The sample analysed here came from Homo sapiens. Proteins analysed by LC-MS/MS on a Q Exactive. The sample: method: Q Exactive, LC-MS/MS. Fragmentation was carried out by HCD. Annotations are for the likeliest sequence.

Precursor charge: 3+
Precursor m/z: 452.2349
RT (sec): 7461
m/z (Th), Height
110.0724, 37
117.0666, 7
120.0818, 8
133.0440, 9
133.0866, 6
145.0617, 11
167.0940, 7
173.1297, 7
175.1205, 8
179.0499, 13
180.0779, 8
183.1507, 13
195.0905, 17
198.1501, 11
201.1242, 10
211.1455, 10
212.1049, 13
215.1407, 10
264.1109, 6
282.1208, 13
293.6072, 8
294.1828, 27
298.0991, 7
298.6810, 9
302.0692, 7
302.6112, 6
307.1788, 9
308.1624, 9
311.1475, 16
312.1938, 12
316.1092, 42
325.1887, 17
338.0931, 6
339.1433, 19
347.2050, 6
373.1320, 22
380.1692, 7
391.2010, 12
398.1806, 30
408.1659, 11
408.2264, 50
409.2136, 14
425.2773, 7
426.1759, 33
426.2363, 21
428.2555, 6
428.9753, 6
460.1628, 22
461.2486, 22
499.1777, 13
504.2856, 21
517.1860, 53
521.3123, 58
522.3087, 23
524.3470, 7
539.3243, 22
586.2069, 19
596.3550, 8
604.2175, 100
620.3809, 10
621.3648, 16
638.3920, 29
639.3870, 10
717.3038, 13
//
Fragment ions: y1 +C(cam) 179.0499, y2 +H 316.1092, y3 +G 373.1320, y4 +S 460.1628, y5 +G 517.1860, y6 +S 604.2175, y6++ 302.6112, y7 +I 717.3038, b2 +NP 212.1049, b3 +L 325.1887, b4 +T 426.2363, b5 +L 539.3243, b6 +V 638.3920, y2-H2O 298.0991, y5-H2O 499.1777, y6-H2O 586.2069, y6-H2O++ 293.6072, b3-H2O 307.1788, b3-NH3 308.1624, b4-H2O 408.2264, b4-NH3 409.2136, b5-H2O 521.3123, b6-H2O 620.3809, b6-NH3 621.3648, internal SG-CO 117.0666, internal SG 145.0617, internal GH-CO 167.0940, internal IS-CO 173.1297, internal PL-CO 183.1507, internal GH 195.0905, internal IS 201.1242, internal PL 211.1455, internal LT 215.1407, internal SGH-H2O 264.1109, internal SGH 282.1208, internal PLT-H2O 294.1828, internal PLT 312.1938, internal GSGH 339.1433, internal PLTL 425.2773, internal PLTLV 524.3470, imm(H) 110.0724, imm(C(cam)) 133.0440
Candidate peptides: {"NPLTLVISGSGHC(cam)": "very strong"}
PTMs: carbamidomethylation on C13 | Theoretical neutral mass: 1353.6711 Da | Share of listed intensity explained: 75% | Bond coverage: 11 of 12 | Organism: Homo sapiens | Precursor neutral mass: 1353.683 Da